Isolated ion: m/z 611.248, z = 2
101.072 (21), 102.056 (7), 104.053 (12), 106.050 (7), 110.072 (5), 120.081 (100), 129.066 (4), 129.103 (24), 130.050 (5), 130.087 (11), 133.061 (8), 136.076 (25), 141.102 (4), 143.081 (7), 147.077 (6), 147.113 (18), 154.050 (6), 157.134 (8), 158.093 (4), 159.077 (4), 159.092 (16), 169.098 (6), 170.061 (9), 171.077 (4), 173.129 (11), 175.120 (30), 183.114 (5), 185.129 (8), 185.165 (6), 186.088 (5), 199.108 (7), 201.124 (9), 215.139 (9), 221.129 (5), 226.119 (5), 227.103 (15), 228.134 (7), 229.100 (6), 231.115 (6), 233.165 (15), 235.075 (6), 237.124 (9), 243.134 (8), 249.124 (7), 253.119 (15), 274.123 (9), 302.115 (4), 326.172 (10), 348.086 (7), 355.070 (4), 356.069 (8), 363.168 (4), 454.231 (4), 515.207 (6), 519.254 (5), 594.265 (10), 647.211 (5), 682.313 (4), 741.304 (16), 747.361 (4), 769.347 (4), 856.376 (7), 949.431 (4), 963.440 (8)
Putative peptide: SM[+15.9949]MSSYSAADR, 0.80; else SMM[+15.9949]SSYSAADR, 0.15
Localization is not certain.
Source protein: Protein SON (SON, P18583)
Fragment ions for the leading candidate:
101.072 21 none
102.056 7 none
104.053 12 M immonium
106.050 7 none
110.072 5 none
120.081 100 none
129.066 4 none
129.103 24 none
130.050 5 none
130.087 11 none
133.061 8 none
136.076 25 Y immonium
141.102 4 none
143.081 7 none
147.077 6 none
147.113 18 none
154.050 6 none
157.134 8 none
158.093 4 y1-17
159.077 4 none
159.092 16 none
169.098 6 none
170.061 9 none
171.077 4 b2-64
173.129 11 none
175.120 30 y1
183.114 5 none
185.129 8 none
185.165 6 none
186.088 5 none
199.108 7 none
201.124 9 none
215.139 9 none
221.129 5 none
226.119 5 none
227.103 15 none
228.134 7 none
229.100 6 none
231.115 6 none
233.165 15 none
235.075 6 b2
237.124 9 none
243.134 8 none
249.124 7 none
253.119 15 none
274.123 9 none
302.115 4 b3-64
326.172 10 none
348.086 7 none
355.070 4 none
356.069 8 none
363.168 4 none
454.231 4 none
515.207 6 none
519.254 5 y5
594.265 10 none
647.211 5 none
682.313 4 y6
741.304 16 none
747.361 4 none
769.347 4 y7
856.376 7 y8
949.431 4 none
963.440 8 none

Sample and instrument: Sample organism: Homo sapiens. The sample: strain: HCT116 RAD21-mAID-mClover OsTIR1; material: chromatin-bound protein immunoprecipitate. The digest was prepared with trypsin. Spectrometer: Q Exactive. Fragment m/z values are singly charged equivalents where a charge could be assigned, and as recorded otherwise.